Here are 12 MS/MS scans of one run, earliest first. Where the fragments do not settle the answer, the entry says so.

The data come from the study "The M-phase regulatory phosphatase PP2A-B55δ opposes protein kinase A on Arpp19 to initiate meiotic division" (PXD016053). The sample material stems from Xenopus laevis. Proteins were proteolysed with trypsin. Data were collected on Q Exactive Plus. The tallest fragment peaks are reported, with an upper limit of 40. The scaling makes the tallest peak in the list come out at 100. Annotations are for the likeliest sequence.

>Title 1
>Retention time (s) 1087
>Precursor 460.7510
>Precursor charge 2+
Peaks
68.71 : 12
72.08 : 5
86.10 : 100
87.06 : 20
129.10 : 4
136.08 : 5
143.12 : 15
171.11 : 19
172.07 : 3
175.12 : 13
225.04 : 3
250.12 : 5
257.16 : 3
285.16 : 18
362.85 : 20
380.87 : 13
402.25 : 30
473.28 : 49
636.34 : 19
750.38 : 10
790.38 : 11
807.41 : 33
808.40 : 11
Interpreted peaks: y1 +R at 175.12, y4 +GAV at 402.25, y5 +A at 473.28, y6 +Y at 636.34, y7 +N at 750.38, y8 +G at 807.41, b2 +LG at 171.11, b3 +N at 285.16, y8-NH3 at 790.38, a2 at 143.12, a3 at 257.16, int(GN) at 172.07, immonium V at 72.08, immonium L/I at 86.10, immonium N at 87.06, immonium Y at 136.08
Peptide call: LGNYAGAVR, 99%

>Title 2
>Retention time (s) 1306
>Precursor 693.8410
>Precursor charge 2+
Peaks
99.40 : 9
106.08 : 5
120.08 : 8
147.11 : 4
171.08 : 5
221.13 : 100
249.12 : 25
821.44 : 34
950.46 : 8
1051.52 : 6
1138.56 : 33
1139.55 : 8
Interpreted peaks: y1 +K at 147.11, y8 at 821.44, y9 +E at 950.46, y10 +T at 1051.52, y11 +S at 1138.56, b2 +TF at 249.12, a2 at 221.13, immonium F at 120.08
Peptide call: TFSTEGTSSQTLK, 90%

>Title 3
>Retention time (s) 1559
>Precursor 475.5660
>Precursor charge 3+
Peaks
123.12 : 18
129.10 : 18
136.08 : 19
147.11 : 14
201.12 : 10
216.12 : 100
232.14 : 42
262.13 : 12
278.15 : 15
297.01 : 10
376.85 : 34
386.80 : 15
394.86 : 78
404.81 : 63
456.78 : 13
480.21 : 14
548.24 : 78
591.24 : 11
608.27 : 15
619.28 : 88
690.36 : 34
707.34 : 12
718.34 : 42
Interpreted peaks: y1 +K at 147.11, y2 +M at 278.15, y4 +SD at 480.21, y5 +Q at 608.27, y6 +V at 707.34, b4 at 548.24, b5 +A at 619.28, b6 +V at 718.34, y1-H2O at 129.10, y5-NH3 at 591.24, a6 at 690.36
Peptide call: RFEDAVVQSDMK, 99%

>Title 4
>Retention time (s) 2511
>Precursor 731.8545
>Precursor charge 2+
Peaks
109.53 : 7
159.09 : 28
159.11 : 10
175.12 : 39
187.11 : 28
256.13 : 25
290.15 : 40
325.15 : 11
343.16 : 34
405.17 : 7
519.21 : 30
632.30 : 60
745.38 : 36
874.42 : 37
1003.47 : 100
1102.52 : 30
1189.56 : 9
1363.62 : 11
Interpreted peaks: y1 +R at 175.12, y2 +D at 290.15, y3 +D at 405.17, y4 +N at 519.21, y5 +L at 632.30, y6 +I at 745.38, y7 +E at 874.42, y8 +E at 1003.47, y9 +V at 1102.52, y10 +S at 1189.56, y12 +SS at 1363.62, b2 +VS at 187.11, b3-H2O at 256.13, b4-H2O at 343.16, a2 at 159.11
Peptide call: VSSSVEEILNDDR, 99%

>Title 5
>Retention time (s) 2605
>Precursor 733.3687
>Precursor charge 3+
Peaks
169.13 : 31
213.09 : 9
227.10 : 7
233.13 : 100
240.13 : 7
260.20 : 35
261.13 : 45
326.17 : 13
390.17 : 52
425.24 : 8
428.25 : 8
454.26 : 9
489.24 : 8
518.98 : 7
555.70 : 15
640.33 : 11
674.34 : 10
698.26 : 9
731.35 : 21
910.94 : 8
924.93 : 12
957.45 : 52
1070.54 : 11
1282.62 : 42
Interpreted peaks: y2 +LK at 260.20, y6 at 674.34, y7 +G at 731.35, y9 +PE at 957.45, y10 +L at 1070.54, y12 +PD at 1282.62, b2 +M[+15.9949]I at 261.13, b3 +E at 390.17, b4 +V at 489.24, b3-CH4SO at 326.17, b4-CH4SO at 425.24, a2 at 233.13, int(PD) at 213.09, int(PE) at 227.10
Peptide call: M[+15.9949]IEVLGEKPDLPEGPSDDLK, 45%; alternatively M[+15.9949]IEVLGEKPDLPEGPSDDIK, 45%
Mass alone cannot separate the I and L versions.

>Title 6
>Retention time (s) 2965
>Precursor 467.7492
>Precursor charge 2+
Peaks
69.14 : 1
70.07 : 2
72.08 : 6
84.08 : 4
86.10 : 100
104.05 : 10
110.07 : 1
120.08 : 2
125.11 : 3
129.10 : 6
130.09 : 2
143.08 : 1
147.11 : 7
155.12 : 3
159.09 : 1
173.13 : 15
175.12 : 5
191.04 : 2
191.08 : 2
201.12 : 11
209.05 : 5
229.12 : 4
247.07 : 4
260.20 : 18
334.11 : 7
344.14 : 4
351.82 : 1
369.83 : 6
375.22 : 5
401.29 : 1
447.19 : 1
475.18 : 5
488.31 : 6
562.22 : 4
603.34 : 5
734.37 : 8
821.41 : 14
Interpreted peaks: y1 +K at 147.11, y2 +L at 260.20, y3 +D at 375.22, y4 +I at 488.31, y5 +D at 603.34, y6 +M at 734.37, y7 +S at 821.41, b2 +LS at 201.12, b4 +MD at 447.19, y1-H2O at 129.10, y1-NH3 at 130.09, a2 at 173.13, int(DI) at 229.12, int(MD) at 247.07, int(SMD) at 334.11, int(DID) at 344.14, int(MDID) at 475.18, immonium K-NH3 at 84.08, immonium L/I at 86.10, immonium M at 104.05
Peptide call: LSMDIDLK, 99%

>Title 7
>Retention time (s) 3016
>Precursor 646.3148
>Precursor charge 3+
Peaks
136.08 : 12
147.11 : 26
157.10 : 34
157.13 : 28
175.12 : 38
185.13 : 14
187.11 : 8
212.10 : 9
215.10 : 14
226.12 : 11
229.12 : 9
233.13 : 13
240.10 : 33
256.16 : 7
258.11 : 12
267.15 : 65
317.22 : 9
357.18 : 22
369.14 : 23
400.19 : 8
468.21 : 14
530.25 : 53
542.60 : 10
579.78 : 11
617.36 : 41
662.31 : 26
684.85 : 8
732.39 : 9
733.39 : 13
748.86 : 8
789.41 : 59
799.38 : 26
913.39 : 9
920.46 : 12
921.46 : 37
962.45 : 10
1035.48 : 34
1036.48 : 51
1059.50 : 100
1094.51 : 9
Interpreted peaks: y1 +K at 147.11, y5 at 662.31, y6 +H at 799.38, y6^2+ at 400.19, y7 +Y at 962.45, y8 +P at 1059.50, y8^2+ at 530.25, y9^2+ +V at 579.78, y12-H2O^2+ at 748.86, a2 at 267.15, int(QEV) at 357.18, immonium Y at 136.08
Peptide call: FFQQEVVPYHAEWEK, 90%

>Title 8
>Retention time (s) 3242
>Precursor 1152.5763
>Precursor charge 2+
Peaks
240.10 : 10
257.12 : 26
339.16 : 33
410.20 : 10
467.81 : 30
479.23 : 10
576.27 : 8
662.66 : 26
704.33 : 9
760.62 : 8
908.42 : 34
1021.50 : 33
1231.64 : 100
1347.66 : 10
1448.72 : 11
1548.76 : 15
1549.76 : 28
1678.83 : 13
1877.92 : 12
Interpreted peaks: y5 at 576.27, y6 +Q at 704.33, y8 +GF at 908.42, y9 +L at 1021.50, y11 +PI at 1231.64, y14 +TTD at 1548.76, y17 +SLE at 1877.92, b2 +QQ at 257.12, b2-NH3 at 240.10, b3-NH3 at 339.16, b4-NH3 at 410.20, y14 isotope at 1549.76
Peptide call: QQVASLETTDPILGFQASNER, 90%

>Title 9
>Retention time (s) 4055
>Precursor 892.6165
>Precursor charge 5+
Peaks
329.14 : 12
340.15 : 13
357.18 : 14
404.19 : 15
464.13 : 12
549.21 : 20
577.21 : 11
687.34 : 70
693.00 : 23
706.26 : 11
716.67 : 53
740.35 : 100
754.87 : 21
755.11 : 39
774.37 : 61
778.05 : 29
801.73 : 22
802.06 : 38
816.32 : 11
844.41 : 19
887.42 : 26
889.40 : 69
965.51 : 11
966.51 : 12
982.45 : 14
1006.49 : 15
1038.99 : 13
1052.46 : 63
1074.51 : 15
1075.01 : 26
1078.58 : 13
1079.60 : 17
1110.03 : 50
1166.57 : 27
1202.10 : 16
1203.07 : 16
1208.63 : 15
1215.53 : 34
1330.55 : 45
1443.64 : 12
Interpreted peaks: y3 +NDR at 404.19, y6 +PSV at 687.34, y7 +S at 774.37, y8 +D at 889.40, y9 +Y at 1052.46, y10 +Y at 1215.53, y11 +D at 1330.55, y12 +L at 1443.64, b7 at 816.32, b17^2+ at 982.45, b18^2+ +I at 1038.99, b18^3+ at 693.00, b19^2+ +A at 1074.51, b19^3+ at 716.67, b20^2+ +A at 1110.03, b20^3+ at 740.35, b21^2+ +I at 1166.57, b21^3+ at 778.05, b22^3+ +A at 801.73, b23^3+ +Q at 844.41, b24^3+ +E at 887.42, int(AQE) at 329.14, int(VEQ) at 357.18, b22^3+ isotope at 802.06, b19^2+ isotope at 1075.01
Peptide call: HEAFESDLAAHQDRVEQIAAIAQELNELDYYDSPSVNDR, 90%

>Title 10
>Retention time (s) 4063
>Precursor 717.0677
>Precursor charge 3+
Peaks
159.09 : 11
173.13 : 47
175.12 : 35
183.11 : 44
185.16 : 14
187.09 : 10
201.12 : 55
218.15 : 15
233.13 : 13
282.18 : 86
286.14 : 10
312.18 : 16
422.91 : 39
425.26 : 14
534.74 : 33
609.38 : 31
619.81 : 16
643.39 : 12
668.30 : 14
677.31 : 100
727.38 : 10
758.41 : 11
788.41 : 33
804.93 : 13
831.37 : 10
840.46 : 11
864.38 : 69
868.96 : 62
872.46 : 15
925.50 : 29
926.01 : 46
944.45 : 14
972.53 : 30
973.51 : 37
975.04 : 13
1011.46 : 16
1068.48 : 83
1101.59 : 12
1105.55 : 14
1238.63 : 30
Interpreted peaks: y2 +AK at 218.15, y8 at 788.41, y10 +AL at 972.53, y12 +HE at 1238.63, y16^2+ at 804.93, y17^2+ +A at 840.46, y18^2+ +G at 868.96, y19^2+ +I at 925.50, y20^2+ +V at 975.04, b2 +VT at 201.12, b2-H2O at 183.11, b3-H2O at 282.18, a2 at 173.13, y19^2+ isotope at 926.01
Peptide call: VTVIGAGVTLHEALAAADELAK, 90%

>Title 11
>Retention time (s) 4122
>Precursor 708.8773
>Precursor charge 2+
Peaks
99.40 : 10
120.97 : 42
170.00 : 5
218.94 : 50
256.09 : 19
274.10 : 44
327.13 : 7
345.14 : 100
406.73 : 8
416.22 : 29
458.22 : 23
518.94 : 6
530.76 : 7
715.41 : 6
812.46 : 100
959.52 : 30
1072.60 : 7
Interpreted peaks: y4 at 416.22, y7 +SLV at 715.41, y8 +P at 812.46, y8^2+ at 406.73, y9 +F at 959.52, y10 +L at 1072.60, b3 +[+42.0106]-SSG at 274.10, b4 +A at 345.14, b5 +L at 458.22, b3-H2O at 256.09, b4-H2O at 327.13
Peptide call: [+42.0106]-SSGALFPSLVPGSR, 90%

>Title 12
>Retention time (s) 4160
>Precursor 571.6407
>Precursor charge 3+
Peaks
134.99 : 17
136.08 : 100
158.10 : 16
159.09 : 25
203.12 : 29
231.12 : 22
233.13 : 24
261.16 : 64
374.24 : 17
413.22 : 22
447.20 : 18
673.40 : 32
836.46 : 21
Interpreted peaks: y2 +NK at 261.16, y3 +I at 374.24, y5 +WI at 673.40, y6 +Y at 836.46, b2 +MV at 231.12, b4-H2O at 413.22, a2 at 203.12, int(PYW) at 447.20, immonium Y at 136.08, immonium W at 159.09
Peptide call: MVLSVYSPYWIINK, 90%